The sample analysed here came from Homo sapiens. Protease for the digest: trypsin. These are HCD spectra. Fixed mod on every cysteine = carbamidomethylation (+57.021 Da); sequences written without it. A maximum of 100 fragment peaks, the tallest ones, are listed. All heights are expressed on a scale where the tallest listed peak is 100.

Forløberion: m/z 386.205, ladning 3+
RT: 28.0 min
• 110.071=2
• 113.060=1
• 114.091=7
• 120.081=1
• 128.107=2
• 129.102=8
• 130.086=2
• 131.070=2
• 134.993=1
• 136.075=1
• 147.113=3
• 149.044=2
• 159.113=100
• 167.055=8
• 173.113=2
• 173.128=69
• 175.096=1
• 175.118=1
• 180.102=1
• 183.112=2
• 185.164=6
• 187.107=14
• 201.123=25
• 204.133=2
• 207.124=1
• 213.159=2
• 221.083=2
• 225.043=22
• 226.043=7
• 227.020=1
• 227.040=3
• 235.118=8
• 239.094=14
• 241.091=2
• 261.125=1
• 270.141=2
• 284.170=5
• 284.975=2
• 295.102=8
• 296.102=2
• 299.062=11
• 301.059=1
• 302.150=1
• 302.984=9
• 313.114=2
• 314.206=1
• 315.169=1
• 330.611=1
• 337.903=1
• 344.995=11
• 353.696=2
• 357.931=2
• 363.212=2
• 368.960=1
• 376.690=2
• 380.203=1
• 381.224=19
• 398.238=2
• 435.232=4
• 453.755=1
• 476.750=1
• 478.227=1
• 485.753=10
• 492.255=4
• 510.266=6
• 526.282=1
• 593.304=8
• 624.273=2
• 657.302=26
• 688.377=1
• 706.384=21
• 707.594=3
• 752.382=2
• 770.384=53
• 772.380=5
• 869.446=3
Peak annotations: y1 = 147.113, y2 = 284.170, y3 = 381.224, y4 = 510.266, y5 = 657.302, y6 = 770.384, y7 = 869.446, y7++ = 435.232, y8++ = 485.753, b2 = 187.107, y1-H2O = 129.102, y1-NH3 = 130.086, y3-H2O = 363.212, y4-H2O = 492.255, y5-CH4SO = 593.304, y6-CH4SO = 706.384, y6-H2O = 752.382, y6-H2O++ = 376.690, y8-CH4SO++ = 453.755, y8-H2O++ = 476.750, y9-H2O++ = 526.282, b3-H2O = 270.141, a2 = 159.113, precursor-H2O+++ = 380.203, internal VT-CO = 173.128, internal VT-H2O = 183.112, internal VI-CO = 185.164, internal VT = 201.123, internal PH-CO = 207.124, internal VI = 213.159, internal PH = 235.118, internal IM[+15.9949] = 261.125, internal TVI = 314.206, imm(H) = 110.071
Best candidate: SVTVIM[+15.9949]EPHK, probability 99%
Formula: C50H85N13O16S
Calculated monoisotopic mass: 1155.5958 Da
Backbone bonds with an ion: 8 of 9
Species: Homo sapiens